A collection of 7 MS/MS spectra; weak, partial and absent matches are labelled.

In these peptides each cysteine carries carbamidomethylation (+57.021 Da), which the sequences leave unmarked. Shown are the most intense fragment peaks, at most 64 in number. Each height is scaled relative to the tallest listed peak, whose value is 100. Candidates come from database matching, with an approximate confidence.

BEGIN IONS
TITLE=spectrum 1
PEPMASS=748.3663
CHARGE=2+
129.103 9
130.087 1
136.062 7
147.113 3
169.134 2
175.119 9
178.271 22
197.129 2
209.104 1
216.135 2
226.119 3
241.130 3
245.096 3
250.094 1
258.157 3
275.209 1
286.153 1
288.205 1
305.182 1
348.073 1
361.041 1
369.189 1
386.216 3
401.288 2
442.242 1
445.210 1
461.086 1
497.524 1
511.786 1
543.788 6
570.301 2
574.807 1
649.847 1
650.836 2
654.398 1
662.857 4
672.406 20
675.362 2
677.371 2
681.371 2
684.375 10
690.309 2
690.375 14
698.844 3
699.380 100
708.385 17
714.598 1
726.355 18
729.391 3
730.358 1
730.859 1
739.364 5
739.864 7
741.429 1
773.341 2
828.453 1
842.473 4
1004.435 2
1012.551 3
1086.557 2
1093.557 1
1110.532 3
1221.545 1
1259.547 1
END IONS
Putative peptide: TRQPSSS[Phospho]PSSIIR
Conf.: probable, 95%
Calculated mass: 1494.7192 Da | Neutral mass: 1494.718 Da
What each peak is: 175.12 [y1] | 226.12 [internal QP] | 241.13 [b2-NH3] | 258.16 [b2] | 288.21 [y2] | 369.19 [b3-NH3] | 386.22 [b3] | 401.29 [y3] | 570.30 [b5] | 654.40 [y6-H2O] | 672.41 [y6] | 699.38 [precursor-H3PO4++] | 726.36 [b7-H3PO4] | 739.36 [precursor-H2O++] | 739.86 [precursor-H2O++ isotope] | 741.43 [y7-H3PO4] | 828.45 [y8-H3PO4] | 1012.55 [y10-H3PO4] | 1110.53 [y10] | 1221.55 [y11-NH3]

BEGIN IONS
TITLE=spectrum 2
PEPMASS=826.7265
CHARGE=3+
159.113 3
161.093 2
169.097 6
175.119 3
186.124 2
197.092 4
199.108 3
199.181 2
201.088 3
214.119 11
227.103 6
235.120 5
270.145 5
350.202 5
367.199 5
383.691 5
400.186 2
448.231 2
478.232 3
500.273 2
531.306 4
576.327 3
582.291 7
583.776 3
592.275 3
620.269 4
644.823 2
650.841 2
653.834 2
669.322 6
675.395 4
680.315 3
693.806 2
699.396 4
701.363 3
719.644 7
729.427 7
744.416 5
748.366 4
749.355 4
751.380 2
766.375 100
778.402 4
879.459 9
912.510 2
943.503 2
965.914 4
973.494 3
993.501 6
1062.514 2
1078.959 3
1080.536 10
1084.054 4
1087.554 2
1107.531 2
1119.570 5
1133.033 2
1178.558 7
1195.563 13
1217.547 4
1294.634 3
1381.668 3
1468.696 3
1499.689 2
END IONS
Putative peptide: VNPHKVS[Phospho]PASSVDSNIPSSQGYK
Conf.: confident, 98%
Calculated mass: 2477.1588 Da | Neutral mass: 2477.158 Da
What each peak is: 169.10 [internal PA] | 186.12 [a2] | 197.09 [b2-NH3] | 214.12 [b2] | 235.12 [internal PH] | 367.20 [y3] | 383.69 [y7++] | 400.19 [internal PSSQ] | 448.23 [b4] | 478.23 [y4-NH3] | 500.27 [b10-H3PO4++] | 576.33 [b5] | 582.29 [y5] | 583.78 [b11-H2O++] | 620.27 [internal PSSQGY] | 650.84 [b13-H3PO4++] | 669.32 [y6] | 675.40 [b6] | 744.42 [b7-H3PO4] | 748.37 [y7-H2O] | 749.36 [y7-NH3] | 751.38 [b15-H3PO4++] | 766.38 [y7] | 879.46 [y8] | 912.51 [b9-H3PO4] | 993.50 [y9] | 1080.54 [y10] | 1084.05 [y21-H3PO4++] | 1133.03 [y21++] | 1195.56 [y11] | 1294.63 [y12] | 1381.67 [y13] | 1468.70 [y14]

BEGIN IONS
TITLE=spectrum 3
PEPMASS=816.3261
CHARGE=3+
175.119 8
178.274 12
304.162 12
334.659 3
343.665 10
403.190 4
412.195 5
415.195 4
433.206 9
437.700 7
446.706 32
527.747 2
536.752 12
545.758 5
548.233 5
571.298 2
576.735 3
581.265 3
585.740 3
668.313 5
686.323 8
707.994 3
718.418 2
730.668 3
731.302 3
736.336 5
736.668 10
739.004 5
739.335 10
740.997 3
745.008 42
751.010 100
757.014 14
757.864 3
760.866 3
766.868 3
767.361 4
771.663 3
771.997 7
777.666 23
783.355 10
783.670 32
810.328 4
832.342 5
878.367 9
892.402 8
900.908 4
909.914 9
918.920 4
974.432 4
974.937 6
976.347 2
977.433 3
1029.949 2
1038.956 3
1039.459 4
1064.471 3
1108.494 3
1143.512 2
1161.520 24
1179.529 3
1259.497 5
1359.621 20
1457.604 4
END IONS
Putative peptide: ERERDHS[Phospho]PTPSVFNS[Phospho]DEER
Conf.: confident, 99%
Calculated mass: 2445.9588 Da | Neutral mass: 2445.956 Da
What each peak is: 175.12 [y1] | 304.16 [y2] | 334.66 [b5-H2O++] | 343.67 [b5++] | 403.19 [b6-H2O++] | 412.20 [b6++] | 415.20 [b3] | 433.21 [y3] | 446.71 [b7-H3PO4++] | 545.76 [b9-H3PO4++] | 548.23 [y4] | 571.30 [b4] | 581.27 [y10-H3PO4++] | 585.74 [b9-H2O++] | 668.31 [b5-H2O] | 686.32 [b5] | 731.30 [y6-H3PO4] | 760.87 [b13-H3PO4++] | 783.67 [precursor-H3PO4+++] | 810.33 [precursor-H2O+++] | 832.34 [y14-H3PO4++] | 878.37 [y7-H3PO4] | 892.40 [b7-H3PO4] | 976.35 [y7] | 977.43 [y8-H3PO4] | 1064.47 [y9-H3PO4] | 1161.52 [y10-H3PO4] | 1259.50 [y10] | 1359.62 [y12-H3PO4] | 1457.60 [y12]

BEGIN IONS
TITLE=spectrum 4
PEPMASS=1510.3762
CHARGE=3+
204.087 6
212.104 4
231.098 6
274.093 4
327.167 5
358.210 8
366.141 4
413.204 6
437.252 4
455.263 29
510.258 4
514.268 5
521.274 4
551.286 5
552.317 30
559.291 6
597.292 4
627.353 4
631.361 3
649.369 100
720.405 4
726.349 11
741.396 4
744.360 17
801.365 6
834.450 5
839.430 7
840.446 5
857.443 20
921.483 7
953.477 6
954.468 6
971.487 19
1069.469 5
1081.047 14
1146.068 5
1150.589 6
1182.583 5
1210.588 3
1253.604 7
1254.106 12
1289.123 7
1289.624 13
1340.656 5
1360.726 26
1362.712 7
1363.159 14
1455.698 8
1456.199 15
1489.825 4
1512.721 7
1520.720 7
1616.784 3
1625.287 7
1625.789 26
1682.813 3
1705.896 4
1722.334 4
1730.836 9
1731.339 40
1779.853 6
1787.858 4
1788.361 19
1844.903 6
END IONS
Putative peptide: TELS[Phospho]PSFINPNPLEWFASEEPTEESEKPLTQSGGAPPPPGGK
Conf.: probable, 90%
Runners-up: TELSPS[Phospho]FINPNPLEWFASEEPTEESEKPLTQSGGAPPPPGGK, unlikely, 5%
Calculated mass: 4528.0999 Da | Neutral mass: 4528.107 Da
What each peak is for the leading candidate: 212.10 [internal NP] | 231.10 [b2] | 358.21 [y4] | 413.20 [b4-H3PO4] | 455.26 [y5] | 510.26 [b5-H3PO4] | 551.29 [internal PNPLE] | 552.32 [y6] | 559.29 [internal PSFIN] | 597.29 [b6-H3PO4] | 649.37 [y7] | 720.41 [y8] | 744.36 [b7-H3PO4] | 834.45 [y10] | 857.44 [b8-H3PO4] | 921.48 [y11] | 971.49 [b9-H3PO4] | 1069.47 [b9] | 1081.05 [y22++] | 1150.59 [y13] | 1182.58 [b11-H3PO4] | 1253.60 [y25++] | 1254.11 [y25++ isotope] | 1289.12 [y26++] | 1289.62 [y26++ isotope] | 1360.73 [y15] | 1455.70 [y28++] | 1456.20 [y28++ isotope] | 1616.78 [y31-NH3++] | 1625.29 [y31++] | 1722.33 [y33-NH3++] | 1730.84 [y33++] | 1787.86 [y34++]

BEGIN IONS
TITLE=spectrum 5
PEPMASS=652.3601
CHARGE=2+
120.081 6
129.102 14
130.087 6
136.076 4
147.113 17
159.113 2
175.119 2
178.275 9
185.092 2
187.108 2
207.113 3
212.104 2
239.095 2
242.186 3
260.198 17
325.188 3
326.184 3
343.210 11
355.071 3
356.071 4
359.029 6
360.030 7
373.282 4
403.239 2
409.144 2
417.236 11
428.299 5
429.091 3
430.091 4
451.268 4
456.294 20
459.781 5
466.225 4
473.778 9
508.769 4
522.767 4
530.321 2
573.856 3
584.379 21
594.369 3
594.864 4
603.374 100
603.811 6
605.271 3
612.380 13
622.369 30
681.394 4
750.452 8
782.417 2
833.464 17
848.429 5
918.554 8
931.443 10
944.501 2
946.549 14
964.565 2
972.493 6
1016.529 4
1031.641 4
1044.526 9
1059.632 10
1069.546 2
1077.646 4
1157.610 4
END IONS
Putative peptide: SVRIPS[Phospho]PNILK
Conf.: confident, 99%
Calculated mass: 1302.7061 Da | Neutral mass: 1302.706 Da
What each peak is: 129.10 [y1-H2O] | 130.09 [y1-NH3] | 147.11 [y1] | 159.11 [a2] | 187.11 [b2] | 212.10 [internal PN] | 242.19 [y2-H2O] | 260.20 [y2] | 325.19 [internal PNI] | 326.18 [b3-NH3] | 343.21 [b3] | 373.28 [y3] | 417.24 [b8-H3PO4++] | 428.30 [a4] | 456.29 [b4] | 466.23 [b8++] | 473.78 [b9-H3PO4++] | 522.77 [b9++] | 530.32 [b10-H3PO4++] | 584.38 [y5] | 603.37 [precursor-H3PO4++] | 622.37 [b6-H3PO4] | 750.45 [y7-H3PO4] | 833.46 [b8-H3PO4] | 848.43 [y7] | 931.44 [b8] | 946.55 [b9-H3PO4] | 1016.53 [a9] | 1044.53 [b9] | 1059.63 [b10-H3PO4] | 1157.61 [b10]

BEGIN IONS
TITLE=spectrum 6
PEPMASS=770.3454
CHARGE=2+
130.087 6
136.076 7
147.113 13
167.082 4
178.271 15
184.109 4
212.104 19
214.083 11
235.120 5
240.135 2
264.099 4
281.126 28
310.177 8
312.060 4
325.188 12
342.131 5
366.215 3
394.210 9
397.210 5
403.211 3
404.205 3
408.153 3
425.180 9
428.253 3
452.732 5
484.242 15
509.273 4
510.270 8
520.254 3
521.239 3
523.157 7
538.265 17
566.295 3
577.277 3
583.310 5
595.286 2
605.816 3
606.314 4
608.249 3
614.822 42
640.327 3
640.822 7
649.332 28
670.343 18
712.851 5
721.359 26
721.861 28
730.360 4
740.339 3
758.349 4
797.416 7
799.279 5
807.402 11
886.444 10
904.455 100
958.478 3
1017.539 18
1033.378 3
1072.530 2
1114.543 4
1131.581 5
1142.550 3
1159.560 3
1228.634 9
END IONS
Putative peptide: SGS[Phospho]PNLPHSVSSYK
Conf.: confident, 98%
Calculated mass: 1538.6766 Da | Neutral mass: 1538.676 Da
What each peak is: 130.09 [y1-NH3] | 136.08 [imm Y] | 147.11 [y1] | 184.11 [internal PN-CO] | 212.10 [internal PN] | 214.08 [b3-H3PO4] | 235.12 [internal PH] | 310.18 [y2] | 312.06 [b3] | 325.19 [internal PNL] | 397.21 [y3] | 404.21 [y7++] | 425.18 [b5-H3PO4] | 452.73 [y8++] | 484.24 [y4] | 509.27 [y9++] | 523.16 [b5] | 538.27 [b6-H3PO4] | 566.30 [y10++] | 583.31 [y5] | 595.29 [internal PHSVSS] | 605.82 [y11-H2O++] | 606.31 [y11-NH3++] | 614.82 [y11++] | 649.33 [y12-H3PO4++] | 670.34 [y6] | 721.36 [precursor-H3PO4++] | 721.86 [precursor-H3PO4++ isotope] | 807.40 [y7] | 886.44 [y8-H2O] | 904.46 [y8] | 958.48 [b10-H3PO4] | 1017.54 [y9] | 1131.58 [y10] | 1228.63 [y11]

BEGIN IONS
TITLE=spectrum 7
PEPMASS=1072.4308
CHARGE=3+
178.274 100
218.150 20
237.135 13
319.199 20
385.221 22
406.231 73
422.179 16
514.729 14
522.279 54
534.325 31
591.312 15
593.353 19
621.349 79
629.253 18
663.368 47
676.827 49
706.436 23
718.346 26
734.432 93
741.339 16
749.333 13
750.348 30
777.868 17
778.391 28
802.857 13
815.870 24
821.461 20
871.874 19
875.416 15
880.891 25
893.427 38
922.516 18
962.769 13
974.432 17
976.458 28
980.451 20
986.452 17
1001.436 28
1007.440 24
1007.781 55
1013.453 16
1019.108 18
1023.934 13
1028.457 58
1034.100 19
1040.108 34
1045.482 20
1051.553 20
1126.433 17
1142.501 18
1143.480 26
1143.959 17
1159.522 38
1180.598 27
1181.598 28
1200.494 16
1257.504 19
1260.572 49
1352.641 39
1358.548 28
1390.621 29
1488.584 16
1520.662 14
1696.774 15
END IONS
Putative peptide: KQQHVISTEEGDM[Oxidation]METNS[Phospho]T[Phospho]DDEKSTAK
Conf.: likely, 80%
Runners-up: KQQHVISTEEGDMM[Oxidation]ETNS[Phospho]T[Phospho]DDEKSTAK, unlikely, 15%
Neutral mass: 3214.271 Da
What each peak is for the leading candidate: 218.15 [y2] | 237.14 [internal HV] | 319.20 [y3] | 385.22 [b3] | 406.23 [y4] | 522.28 [b4] | 534.33 [y5] | 593.35 [a5] | 621.35 [b5] | 629.25 [y11-H3PO4++] | 663.37 [y6] | 676.83 [b12++] | 706.44 [a6] | 734.43 [b6] | 741.34 [b13-H2O++] | 750.35 [b13++] | 778.39 [y7] | 815.87 [b14++] | 821.46 [b7] | 871.87 [b15-NH3++] | 875.42 [y8-H2O] | 893.43 [y8] | 922.52 [b8] | 976.46 [y9-H3PO4] | 1051.55 [b9] | 1180.60 [b10] | 1181.60 [b10 isotope] | 1257.50 [y11-H3PO4] | 1352.64 [b12] | 1358.55 [y12-H3PO4]

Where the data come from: Species in the dataset: Saccharomyces cerevisiae and Homo sapiens. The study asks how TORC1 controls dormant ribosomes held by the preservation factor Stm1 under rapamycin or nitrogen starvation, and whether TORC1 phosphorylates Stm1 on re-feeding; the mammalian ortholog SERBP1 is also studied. Spectrometer: Orbitrap Fusion Lumos.